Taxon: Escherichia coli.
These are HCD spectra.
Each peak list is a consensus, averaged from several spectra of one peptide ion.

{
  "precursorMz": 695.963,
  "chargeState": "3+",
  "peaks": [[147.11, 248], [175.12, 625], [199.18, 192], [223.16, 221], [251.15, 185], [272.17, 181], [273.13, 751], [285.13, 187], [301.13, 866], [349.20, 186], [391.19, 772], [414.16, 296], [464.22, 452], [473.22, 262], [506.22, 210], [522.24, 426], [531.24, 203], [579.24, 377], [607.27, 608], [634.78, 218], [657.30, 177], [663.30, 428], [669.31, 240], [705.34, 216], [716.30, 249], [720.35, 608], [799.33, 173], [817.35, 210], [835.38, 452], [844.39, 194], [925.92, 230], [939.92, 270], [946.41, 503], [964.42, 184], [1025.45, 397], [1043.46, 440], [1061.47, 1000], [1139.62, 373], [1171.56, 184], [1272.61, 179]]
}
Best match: HYMFHT[+79.9663]KPEDLTDSER - very high, 99%
PTMs: phosphorylation on T6 | Theoretical neutral mass: 2084.8663 Da | Intensity explained: 78% | Protein: S-adenosylmethionine decarboxylase proenzyme (speD, P0A7F6) | Location: 226-241 | Residues the ladder does not order: H1-Y2, M3-F4, T6-K7, S14-E15
Peak identities: 175.12 [y1], 273.13 [a2], 285.13 [internal-FH], 301.13 [b2], 391.19 [y3], 414.16 [b3-H2O], 464.22 [b7-H3PO4(2+)], 506.22 [y4], 522.24 [y9-H2O(2+)], 531.24 [y9(2+)], 579.24 [b4], 607.27 [y5], 634.78 [b10-H3PO4(2+)], 663.30 [prec-H3PO4(3+)], 705.34 [y12-H3PO4(2+)], 716.30 [b5], 720.35 [y6], 799.33 [b6-H3PO4], 835.38 [y7], 844.39 [y14-H3PO4(2+)], 925.92 [y15-H3PO4(2+)], 946.41 [y8-H2O], 964.42 [y8], 1043.46 [y9-H2O], 1061.47 [y9], 1171.56 [y10-H2O], 1272.61 [y11-H3PO4]